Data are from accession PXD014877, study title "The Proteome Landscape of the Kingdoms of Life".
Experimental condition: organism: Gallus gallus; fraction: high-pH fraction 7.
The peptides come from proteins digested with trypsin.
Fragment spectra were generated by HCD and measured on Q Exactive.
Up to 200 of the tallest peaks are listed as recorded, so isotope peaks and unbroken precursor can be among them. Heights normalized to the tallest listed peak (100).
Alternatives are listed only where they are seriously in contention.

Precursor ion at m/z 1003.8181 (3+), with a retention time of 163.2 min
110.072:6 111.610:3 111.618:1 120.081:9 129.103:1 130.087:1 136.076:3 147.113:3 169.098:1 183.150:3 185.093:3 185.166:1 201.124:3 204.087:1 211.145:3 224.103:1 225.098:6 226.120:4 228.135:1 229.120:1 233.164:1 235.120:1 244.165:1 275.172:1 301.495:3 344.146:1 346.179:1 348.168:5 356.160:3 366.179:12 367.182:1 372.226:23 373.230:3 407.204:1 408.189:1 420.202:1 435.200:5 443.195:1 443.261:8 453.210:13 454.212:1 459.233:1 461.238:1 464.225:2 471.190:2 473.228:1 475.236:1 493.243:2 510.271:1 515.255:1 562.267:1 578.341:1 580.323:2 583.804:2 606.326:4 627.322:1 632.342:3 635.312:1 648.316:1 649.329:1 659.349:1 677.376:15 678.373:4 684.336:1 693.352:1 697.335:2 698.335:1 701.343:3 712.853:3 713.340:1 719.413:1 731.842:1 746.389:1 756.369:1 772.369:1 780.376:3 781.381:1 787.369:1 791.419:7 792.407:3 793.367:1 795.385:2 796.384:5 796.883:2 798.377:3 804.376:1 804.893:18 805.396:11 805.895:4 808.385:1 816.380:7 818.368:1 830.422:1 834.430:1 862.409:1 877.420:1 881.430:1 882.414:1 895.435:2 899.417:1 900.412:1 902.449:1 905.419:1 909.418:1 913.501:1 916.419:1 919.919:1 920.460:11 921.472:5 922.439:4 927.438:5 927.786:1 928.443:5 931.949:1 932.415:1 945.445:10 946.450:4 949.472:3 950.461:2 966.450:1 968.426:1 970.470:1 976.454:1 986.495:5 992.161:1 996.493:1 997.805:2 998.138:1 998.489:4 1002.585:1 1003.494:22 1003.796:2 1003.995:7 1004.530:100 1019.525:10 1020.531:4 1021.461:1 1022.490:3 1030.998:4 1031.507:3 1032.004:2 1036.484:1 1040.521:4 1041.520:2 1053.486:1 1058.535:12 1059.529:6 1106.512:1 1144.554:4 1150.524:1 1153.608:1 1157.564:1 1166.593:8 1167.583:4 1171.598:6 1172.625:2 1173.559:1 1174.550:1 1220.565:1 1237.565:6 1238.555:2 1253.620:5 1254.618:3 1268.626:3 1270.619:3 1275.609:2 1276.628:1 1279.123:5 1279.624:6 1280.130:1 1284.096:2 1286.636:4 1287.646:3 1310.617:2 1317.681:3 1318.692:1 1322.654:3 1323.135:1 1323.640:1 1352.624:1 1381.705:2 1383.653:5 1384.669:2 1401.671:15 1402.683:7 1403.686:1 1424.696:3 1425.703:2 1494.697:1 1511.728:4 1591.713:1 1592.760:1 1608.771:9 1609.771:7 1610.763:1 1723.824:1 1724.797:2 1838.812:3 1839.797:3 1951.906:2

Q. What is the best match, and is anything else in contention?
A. EVHSPFTFIIDDPSGNSFVENPHAPQK, probability 0.99

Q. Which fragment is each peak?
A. 147.113 [y1], 275.172 [y2], 372.226 [y3], 443.261 [y4], 580.323 [y5], 677.376 [y6], 791.419 [y7], 920.460 [y8], 1019.525 [y9], 510.271 [y9^2], 1166.593 [y10], 583.804 [y10^2], 1253.620 [y11], 627.322 [y11^2], 684.336 [y12^2], 1424.696 [y13], 712.853 [y13^2], 1511.728 [y14], 756.369 [y14^2], 1608.771 [y15], 804.893 [y15^2], 1723.824 [y16], 862.409 [y16^2], 1838.812 [y17], 919.919 [y17^2], 1951.906 [y18], 976.454 [y18^2], 1279.123 [y23^2], 1322.654 [y24^2], 927.786 [y25^3], 229.120 [b2], 366.179 [b3], 453.210 [b4], 697.335 [b6], 798.377 [b7], 945.445 [b8], 473.228 [b8^2], 1058.535 [b9], 1171.598 [b10], 1286.636 [b11], 1401.671 [b12], 701.343 [b12^2], 793.367 [b14^2], 922.439 [b17^2], 1284.096 [b23^2], 129.103 [y1-H2O], 130.087 [y1-NH3], 902.449 [y8-H2O], 1494.697 [y14-NH3], 796.384 [y15-NH3^2], 1270.619 [y23-NH3^2], 348.168 [b3-H2O], 435.200 [b4-H2O], 780.376 [b7-H2O], 927.438 [b8-H2O], 464.225 [b8-H2O^2], 1040.521 [b9-H2O], 1153.608 [b10-H2O], 1268.626 [b11-H2O], 1383.653 [b12-H2O], 1036.484 [b19-H2O^2], 1275.609 [b23-NH3^2], 1310.617 [b24-H2O^2], 201.124 [a2], 997.805 [precursor-H2O^3], 169.098 [int(AP)], 185.093 [int(SP)], 225.098 [int(HS)], 226.120 [int(PQ)], 235.120 [int(PH)], 344.146 [int(IDD)], 346.179 [int(PFT)], 356.160 [int(PSGN)], 420.202 [int(NPHA)], 493.243 [int(PFTF)], 606.326 [int(PFTFI)], 719.413 [int(PFTFII)], 110.072 [H immonium], 120.081 [F immonium], 367.182 [b3 13C], 373.230 [y3 13C], 454.212 [b4 13C], 698.335 [b6 13C], 781.381 [b7-H2O 13C], 796.883 [y15-NH3^2 13C], 805.396 [y15^2 13C], 805.895 [y15^2 13C2], 928.443 [b8-H2O 13C], 946.450 [b8 13C], 998.138 [precursor-H2O^3 13C], 1020.531 [y9 13C], 1041.520 [b9-H2O 13C], 1059.529 [b9 13C], 1254.618 [y11 13C], 1279.624 [y23^2 13C], 1280.130 [y23^2 13C2], 1287.646 [b11 13C], 1402.683 [b12 13C], 1403.686 [b12 13C2], 1425.703 [y13 13C], 1609.771 [y15 13C], 1610.763 [y15 13C2]